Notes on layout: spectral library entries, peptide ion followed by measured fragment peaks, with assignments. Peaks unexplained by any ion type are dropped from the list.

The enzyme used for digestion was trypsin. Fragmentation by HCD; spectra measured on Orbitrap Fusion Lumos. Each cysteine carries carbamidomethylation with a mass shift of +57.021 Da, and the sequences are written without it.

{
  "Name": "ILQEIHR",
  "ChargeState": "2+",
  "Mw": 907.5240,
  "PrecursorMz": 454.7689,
  "peaks": [[101.071, 18, "Imm-Q"], [102.055, 22, "Imm-E"], [110.071, 34, "Imm-H"], [158.092, 11, "y1-17"], [175.119, 68, "y1"], [199.180, 50, "a2"], [227.175, 17, "b2"], [312.179, 16, "y2"], [332.680, 12, "y5-18^2"], [333.172, 11, "y5-17^2"], [341.685, 16, "y5^2"], [398.227, 26, "y6^2"], [425.264, 16, "y3"], [554.305, 43, "y4"], [664.351, 46, "y5-18"], [665.344, 24, "y5-17"], [682.364, 100, "y5"], [795.450, 31, "y6"]]
}
Probability correct: 0.98

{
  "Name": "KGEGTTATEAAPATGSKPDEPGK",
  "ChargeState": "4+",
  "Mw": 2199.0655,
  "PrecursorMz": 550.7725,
  "peaks": [[169.097, 5, "b2-17"], [203.102, 5, "TT internal"], [204.134, 3, "y2"], [213.087, 3, "PD internal"], [231.097, 6, "TE internal"], [270.144, 3, "PAT internal"], [301.187, 22, "y3"], [302.134, 4, "ATE internal"], [314.158, 3, "b7-18^2"], [364.682, 7, "b8-18^2"], [373.687, 4, "b8^2"], [395.203, 23, "y12^3"], [412.219, 5, "y4-18"], [429.203, 15, "b9-18^2"], [430.229, 6, "y4"], [438.208, 4, "b9^2"], [455.224, 3, "b5-18"], [457.732, 3, "y9^2"], [464.722, 9, "b10-18^2"], [473.235, 4, "b5"], [473.727, 4, "b10^2"], [508.256, 13, "y10^2"], [542.293, 3, "PATGSK internal"], [543.775, 11, "y11^2"], [546.271, 6, "parent-18^4"], [546.521, 7, "parent-17^4"], [546.772, 6, "parent-17^4 isotope"], [556.272, 10, "b6-18"], [574.283, 13, "b6"], [583.295, 10, "y12-18^2"], [592.301, 100, "y12^2"], [627.309, 5, "b7-18"], [627.820, 24, "y13^2"], [642.309, 16, "y6"], [645.320, 26, "b7"], [663.338, 29, "y14^2"], [718.853, 4, "y15-18^2"], [727.859, 11, "y15^2"], [728.358, 26, "b8-18"], [746.367, 11, "b8"], [770.402, 3, "y7"], [778.383, 6, "y16^2"], [875.409, 23, "b9"], [914.456, 10, "y9"], [928.436, 5, "b10-18"], [946.447, 14, "b10"], [999.473, 6, "b11-18"], [1015.504, 12, "y10"], [1017.487, 9, "b11"], [1086.540, 6, "y11"], [1183.593, 9, "y12"]]
}
Probability correct: 0.99

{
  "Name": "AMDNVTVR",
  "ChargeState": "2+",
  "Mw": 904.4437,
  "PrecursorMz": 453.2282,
  "peaks": [[104.053, 7, "Imm-M"], [158.092, 3, "y1-17"], [175.090, 46, "a2"], [175.119, 29, "y1"], [203.084, 7, "b2"], [274.187, 7, "y2"], [375.234, 24, "y3"], [474.303, 11, "y4"], [588.345, 28, "y5"], [685.363, 5, "y6-18"], [686.346, 9, "y6-17"], [703.372, 100, "y6"], [834.411, 6, "y7"]]
}
Probability correct: 0.99